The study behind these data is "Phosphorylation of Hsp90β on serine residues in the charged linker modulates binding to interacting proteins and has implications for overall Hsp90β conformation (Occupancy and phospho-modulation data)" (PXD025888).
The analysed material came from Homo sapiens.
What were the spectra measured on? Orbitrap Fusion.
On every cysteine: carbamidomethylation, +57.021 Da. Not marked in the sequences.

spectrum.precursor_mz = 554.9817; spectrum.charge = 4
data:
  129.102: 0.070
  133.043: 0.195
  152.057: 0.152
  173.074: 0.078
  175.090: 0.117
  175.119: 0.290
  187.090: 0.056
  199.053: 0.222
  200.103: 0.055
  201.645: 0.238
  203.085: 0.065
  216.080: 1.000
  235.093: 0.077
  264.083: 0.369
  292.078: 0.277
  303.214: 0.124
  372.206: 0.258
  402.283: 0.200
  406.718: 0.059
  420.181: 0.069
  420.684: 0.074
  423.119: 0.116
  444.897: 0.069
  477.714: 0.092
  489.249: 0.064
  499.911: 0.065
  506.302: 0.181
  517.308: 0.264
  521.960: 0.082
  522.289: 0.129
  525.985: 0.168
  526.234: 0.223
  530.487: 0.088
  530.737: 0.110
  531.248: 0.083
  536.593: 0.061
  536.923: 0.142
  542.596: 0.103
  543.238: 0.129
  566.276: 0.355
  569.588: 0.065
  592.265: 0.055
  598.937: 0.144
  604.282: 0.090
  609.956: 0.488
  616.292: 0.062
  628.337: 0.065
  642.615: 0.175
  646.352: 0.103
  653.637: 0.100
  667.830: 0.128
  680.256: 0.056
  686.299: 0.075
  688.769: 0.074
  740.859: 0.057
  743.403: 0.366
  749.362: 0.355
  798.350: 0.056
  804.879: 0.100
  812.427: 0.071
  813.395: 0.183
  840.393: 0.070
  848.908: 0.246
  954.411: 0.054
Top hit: CMMAQYNRHDS[Phospho]PEDVKR
Estimated confidence: 99%
Close rivals: none in contention
PTMs: phosphorylation on S11; Molecular formula: C86H138N29O32PS3; Theoretical neutral mass: 2215.8962 Da; Explained intensity: 50%; Backbone bonds with an ion: 10 of 16; Protein match: Stress-induced-phosphoprotein 1 (STIP1, P31948); Position in protein: 471-487; Taxon: Homo sapiens; Neutral mass: 2215.898 Da
Explained peaks: 175.119 = y1 | 303.214 = y2 | 402.283 = y3 | 201.645 = y3²⁺ | 517.308 = y4 | 646.352 = y5 | 743.403 = y6 | 372.206 = y6²⁺ | 798.350 = y12²⁺ | 598.937 = y14³⁺ | 642.615 = y15³⁺ | 686.299 = y16³⁺ | 292.078 = b2 | 423.119 = b3 | 628.337 = y5-H2O | 812.427 = y7-H3PO4 | 406.718 = y7-H3PO4²⁺ | 667.830 = y11-H3PO4²⁺ | 749.362 = y12-H3PO4²⁺ | 813.395 = y13-H3PO4²⁺ | 848.908 = y14-H3PO4²⁺ | 954.411 = y15-H2O²⁺ | 688.769 = b11-H3PO4²⁺ | 133.043 = a1 | 264.083 = a2 | 530.487 = prec-H3PO4⁴⁺ | 175.090 = internal MA-CO | 200.103 = internal AQ | 203.085 = internal MA | 530.737 = prec-H3PO4⁴⁺+i